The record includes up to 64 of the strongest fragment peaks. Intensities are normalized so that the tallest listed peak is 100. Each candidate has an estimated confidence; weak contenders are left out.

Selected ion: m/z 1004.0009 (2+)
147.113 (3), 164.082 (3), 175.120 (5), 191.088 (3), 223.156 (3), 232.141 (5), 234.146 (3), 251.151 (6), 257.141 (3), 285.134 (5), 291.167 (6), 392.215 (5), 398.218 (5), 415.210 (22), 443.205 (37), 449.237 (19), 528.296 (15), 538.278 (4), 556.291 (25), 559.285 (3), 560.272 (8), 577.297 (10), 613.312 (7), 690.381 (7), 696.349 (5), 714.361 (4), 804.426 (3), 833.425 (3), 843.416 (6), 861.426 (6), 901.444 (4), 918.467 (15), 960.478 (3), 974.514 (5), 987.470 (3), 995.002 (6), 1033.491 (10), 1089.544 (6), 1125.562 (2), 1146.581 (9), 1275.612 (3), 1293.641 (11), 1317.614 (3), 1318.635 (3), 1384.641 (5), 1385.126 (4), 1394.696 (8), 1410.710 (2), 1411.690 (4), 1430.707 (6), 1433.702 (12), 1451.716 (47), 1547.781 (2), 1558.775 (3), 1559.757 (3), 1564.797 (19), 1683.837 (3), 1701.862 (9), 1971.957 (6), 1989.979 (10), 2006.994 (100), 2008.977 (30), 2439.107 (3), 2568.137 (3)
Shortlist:
* ASFHLGTFLDNNLQGTGSK (99%)
Elemental formula: C88H135N25O29
Backbone bonds with an ion: 16 of 18
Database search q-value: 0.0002
Protein: Disulfide bond formation protein D (bdbD2, A0ABY3Z9U1)
Location: 135-153
Taxon: Streptomyces rimosus
Measured neutral mass: 2005.987 Da
Residues whose order the peaks leave open: A1-F3
Ions assigned: 147.113 -> y1 | 223.156 -> internal-HL-CO | 234.146 -> y2 | 251.151 -> internal-HL | 257.141 -> internal-FH-CO | 285.134 -> internal-FH | 291.167 -> y3 | 392.215 -> y4 | 398.218 -> internal-FHL | 415.210 -> a4 | 443.205 -> b4 | 449.237 -> y5 | 528.296 -> a5 | 538.278 -> b5-H2O | 556.291 -> b5 | 559.285 -> y6-H2O | 560.272 -> y6-NH3 | 577.297 -> y6 | 613.312 -> b6 | 690.381 -> y7 | 696.349 -> b7-H2O | 714.361 -> b7 | 804.426 -> y8 | 843.416 -> b8-H2O | 861.426 -> b8 | 901.444 -> y9-NH3 | 918.467 -> y9 | 974.514 -> b9 | 995.002 -> parent-H2O++ | 1033.491 -> y10 | 1089.544 -> b10 | 1146.581 -> y11 | 1293.641 -> y12 | 1394.696 -> y13 | 1430.707 -> b13 | 1433.702 -> y14-H2O | 1451.716 -> y14 | 1547.781 -> y15-NH3 | 1558.775 -> b14 | 1564.797 -> y15 | 1683.837 -> y16-H2O | 1701.862 -> y16 | 2006.994 -> parent

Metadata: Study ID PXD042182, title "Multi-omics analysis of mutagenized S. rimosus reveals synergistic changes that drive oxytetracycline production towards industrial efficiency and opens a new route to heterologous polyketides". The sample was taken from Streptomyces rimosus subsp. rimosus. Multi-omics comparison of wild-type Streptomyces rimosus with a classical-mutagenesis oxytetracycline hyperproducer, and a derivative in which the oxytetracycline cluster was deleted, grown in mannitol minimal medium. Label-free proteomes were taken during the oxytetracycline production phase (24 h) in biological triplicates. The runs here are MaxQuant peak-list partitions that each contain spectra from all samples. The proteins had been digested by trypsin. MS used: Q Exactive HF. The peak lists were processed by MaxQuant, which moves fragments of known charge to their 1+ m/z.